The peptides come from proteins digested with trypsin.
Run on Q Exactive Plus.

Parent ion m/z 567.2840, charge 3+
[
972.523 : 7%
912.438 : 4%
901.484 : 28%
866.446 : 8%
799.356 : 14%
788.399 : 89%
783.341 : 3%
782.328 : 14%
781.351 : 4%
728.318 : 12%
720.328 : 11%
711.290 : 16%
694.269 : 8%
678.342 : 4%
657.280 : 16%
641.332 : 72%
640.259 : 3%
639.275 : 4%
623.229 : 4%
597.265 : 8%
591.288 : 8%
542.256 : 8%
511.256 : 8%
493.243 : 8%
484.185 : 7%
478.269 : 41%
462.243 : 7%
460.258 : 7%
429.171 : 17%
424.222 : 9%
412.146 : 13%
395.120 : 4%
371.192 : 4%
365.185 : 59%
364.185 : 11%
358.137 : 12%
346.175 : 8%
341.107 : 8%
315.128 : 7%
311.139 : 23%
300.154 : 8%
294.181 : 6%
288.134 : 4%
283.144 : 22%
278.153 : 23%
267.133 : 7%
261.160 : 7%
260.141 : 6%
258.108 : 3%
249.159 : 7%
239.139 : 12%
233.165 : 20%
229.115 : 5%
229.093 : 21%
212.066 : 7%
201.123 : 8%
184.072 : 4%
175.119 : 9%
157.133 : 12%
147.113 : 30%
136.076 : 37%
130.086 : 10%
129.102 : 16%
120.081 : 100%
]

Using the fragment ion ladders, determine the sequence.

Converting the precursor at m/z 567.2840 (3+) to neutral mass gives 1698.830 Da.

y ladder (C-terminus first), start = water + proton (19.018):
y1 147.113: +128.095 = K
y2 278.153: +131.040 = M
y3 365.185: +87.032 = S
y4 478.269: +113.084 = L/I
y5 641.332: +163.063 = Y
y6 788.399: +147.067 = F
y7 901.484: +113.085 = L/I
y8 972.523: +71.039 = A
Going from the last y ion to the whole peptide (MH+): 727.31 = a stretch that the mass alone does not identify

Here is the b series, read from the N-terminus and starting from a proton (1.007):
b2 229.093: +228.086 = a gap that may be M + P, or N + N (this step gives no order)
b3 358.137: +129.044 = E
b4 429.171: +71.034 = A
b5 542.256: +113.085 = L/I
b6 657.280: +115.024 = D
b7 728.318: +71.038 = A
b8 799.356: +71.038 = A
b9 912.438: +113.082 = L/I

These steps get as far as [228.086 Da]EALDAALFYLSMK, leaving the gaps open. L stands for leucine or isoleucine, which have the same mass.

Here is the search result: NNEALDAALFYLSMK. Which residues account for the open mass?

228.086: NN, 228.086 by calculation
Total: 1698.829 Da calculated, 1698.830 Da from the precursor.

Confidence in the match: confident, 99%
Peak assignments:
120.081 → immonium F
129.102 → y1-H2O
130.086 → y1-NH3
136.076 → immonium Y
147.113 → y1
201.123 → int LS
212.066 → b2-NH3
229.093 → b2
233.165 → int LF-CO
258.108 → int DAA
260.141 → y2-H2O
261.160 → int LF
278.153 → y2
283.144 → int FY-CO
300.154 → int ALD
311.139 → int FY
315.128 → int NEA
341.107 → b3-NH3
346.175 → int YLS-H2O
358.137 → b3
364.185 → int YLS
365.185 → y3
371.192 → int ALDA
412.146 → b4-NH3
424.222 → int LFY
429.171 → b4
460.258 → y4-H2O
478.269 → y4
511.256 → int FYLS
542.256 → b5
639.275 → b6-H2O
640.259 → b6-NH3
641.332 → y5
657.280 → b6
711.290 → b7-NH3
728.318 → b7
781.351 → b8-H2O
782.328 → b8-NH3
788.399 → y6
799.356 → b8
901.484 → y7
912.438 → b9
972.523 → y8